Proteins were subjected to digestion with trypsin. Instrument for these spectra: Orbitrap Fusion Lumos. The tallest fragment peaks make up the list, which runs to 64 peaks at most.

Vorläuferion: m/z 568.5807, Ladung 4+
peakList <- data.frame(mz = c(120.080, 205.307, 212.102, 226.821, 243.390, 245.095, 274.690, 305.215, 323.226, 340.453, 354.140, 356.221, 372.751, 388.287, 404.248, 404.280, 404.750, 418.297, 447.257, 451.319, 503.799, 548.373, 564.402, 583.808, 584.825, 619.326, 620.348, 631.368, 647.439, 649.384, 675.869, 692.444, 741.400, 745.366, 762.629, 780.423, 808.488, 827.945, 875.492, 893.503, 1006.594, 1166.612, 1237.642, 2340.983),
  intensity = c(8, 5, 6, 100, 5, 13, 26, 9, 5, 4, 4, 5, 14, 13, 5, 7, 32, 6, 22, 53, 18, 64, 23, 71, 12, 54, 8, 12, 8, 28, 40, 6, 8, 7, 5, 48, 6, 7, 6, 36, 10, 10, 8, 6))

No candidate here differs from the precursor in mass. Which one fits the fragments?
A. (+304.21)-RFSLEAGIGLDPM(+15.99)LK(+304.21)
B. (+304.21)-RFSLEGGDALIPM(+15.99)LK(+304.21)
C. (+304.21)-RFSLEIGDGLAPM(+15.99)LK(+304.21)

Option B, (+304.21)-RFSLEGGDALIPM(+15.99)LK(+304.21). Matched ions (b and y): 5 for A, 10 for B and 5 for C.

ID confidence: confident, 99%
Assigned peaks: 120.08 = imm(F), 245.10 = PM(+15.99) internal, 305.22 = whole tag, 356.22 = y3 2+, 404.75 = b4 2+, 451.32 = y1, 564.40 = y2, 583.81 = b8 2+, 619.33 = b9 2+, 647.44 = y3-CH4SO, 675.87 = b10 2+, 780.42 = y12-NH3 2+, 808.49 = b4, 1166.61 = b8, 1237.64 = b9